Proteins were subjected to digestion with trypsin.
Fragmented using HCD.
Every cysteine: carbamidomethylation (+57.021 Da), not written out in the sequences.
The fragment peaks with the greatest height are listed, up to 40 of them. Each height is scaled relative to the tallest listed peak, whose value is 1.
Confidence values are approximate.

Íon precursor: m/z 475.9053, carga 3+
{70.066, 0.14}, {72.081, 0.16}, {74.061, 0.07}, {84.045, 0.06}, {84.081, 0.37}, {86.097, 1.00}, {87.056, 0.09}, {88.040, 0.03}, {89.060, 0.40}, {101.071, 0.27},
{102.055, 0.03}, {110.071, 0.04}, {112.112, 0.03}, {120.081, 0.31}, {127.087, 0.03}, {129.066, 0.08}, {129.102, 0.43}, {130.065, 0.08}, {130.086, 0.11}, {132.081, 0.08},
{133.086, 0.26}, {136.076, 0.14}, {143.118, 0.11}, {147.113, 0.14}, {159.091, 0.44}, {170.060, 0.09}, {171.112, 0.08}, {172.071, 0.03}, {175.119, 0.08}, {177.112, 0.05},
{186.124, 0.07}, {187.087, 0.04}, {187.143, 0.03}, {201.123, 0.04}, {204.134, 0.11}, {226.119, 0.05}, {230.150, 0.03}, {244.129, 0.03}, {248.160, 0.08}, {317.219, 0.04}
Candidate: GAWSDKFDASLTK [85%]
Monoisotopic mass: 1424.6936 Da
Precursor error: +0.3 ppm
Matched intensity: 60%
Fragment annotation:
- imm(L/I), 86.097
- imm(W), 159.091
- y1-H2O+, 129.102
- imm(K-NH3), 84.081
- imm(F), 120.081
- a2+, 101.071
- y1+, 147.113
- y1-NH3+, 130.086
- y2+, 248.160
- b2+, 129.066
- y1++, 74.061
- int(SL), 201.123
- imm(D), 88.040
- int(DK), 244.129
- y2-H2O+, 230.150